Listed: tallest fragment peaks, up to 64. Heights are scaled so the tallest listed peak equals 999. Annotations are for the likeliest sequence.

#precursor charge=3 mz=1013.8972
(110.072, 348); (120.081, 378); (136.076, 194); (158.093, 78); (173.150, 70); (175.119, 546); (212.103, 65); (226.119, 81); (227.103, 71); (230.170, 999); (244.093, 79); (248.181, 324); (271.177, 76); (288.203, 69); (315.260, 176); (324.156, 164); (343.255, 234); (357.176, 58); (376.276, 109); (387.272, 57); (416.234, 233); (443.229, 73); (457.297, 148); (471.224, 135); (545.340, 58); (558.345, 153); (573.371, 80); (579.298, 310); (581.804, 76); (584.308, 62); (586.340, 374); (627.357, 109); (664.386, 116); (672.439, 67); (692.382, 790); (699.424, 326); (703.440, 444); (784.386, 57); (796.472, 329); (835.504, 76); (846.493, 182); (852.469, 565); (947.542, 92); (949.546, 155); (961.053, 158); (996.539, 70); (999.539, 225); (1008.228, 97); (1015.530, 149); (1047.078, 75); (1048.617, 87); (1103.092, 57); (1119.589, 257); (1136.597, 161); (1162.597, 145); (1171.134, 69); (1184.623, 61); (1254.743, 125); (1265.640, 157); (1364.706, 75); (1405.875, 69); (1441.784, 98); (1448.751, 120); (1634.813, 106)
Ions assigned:
ion	m/z
F immonium	120.08
Y immonium	136.08
y1-NH3	158.09
y1	175.12
tag ion	230.17
NE internal	244.09
y2-NH3	271.18
y2	288.20
a1	315.26
b1	343.26
NEL internal	357.18
y3	387.27
b2	457.30
a3	558.35
y5	573.37
b3	586.34
y6	672.44
b4	699.42
y10++	703.44
y12++	796.47
y7	835.50
b5	846.49
b6	947.54
y8	949.55
y15++	961.05
b14++	996.54
parent-NH3+++	1008.23
y17++	1047.08
y9	1048.62
b16++	1103.09
b8	1119.59
y19++	1171.13
b17++	1184.62
y10	1405.88
b11	1448.75
b13	1634.81
Top hit: (tmt)-LNELFTGDLTDADK(tmt)VNYVSVVLR (99%)
PTMs: a TMT 6/10/11-plex tag on the N-terminus and a TMT 6/10/11-plex tag on K14
Calculated mass: 3038.6694 Da
Precursor error: +0.1 ppm
Bond coverage: 17 of 22
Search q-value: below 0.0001
Protein: DEAD/DEAH box helicase-like (Synpcc7942_1065, Q31PC4)
Protein positions: 939-961
Precursor neutral mass: 3038.670 Da
Stretches of unproven order: G7-D8, L9-D11, A12-D13, S19-V20

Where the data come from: Species sampled: Synechococcus elongatus PCC 7942 = FACHB-805. Conditions of this sample: strain: PCC 7942; method: TMT labelling, nanoLC-MS/MS Q Exactive HF-X, HCD DDA; mixed conditions: uninduced, 2 h induced, 4 h induced degron system (3 replicates each). Cleavage enzyme: trypsin.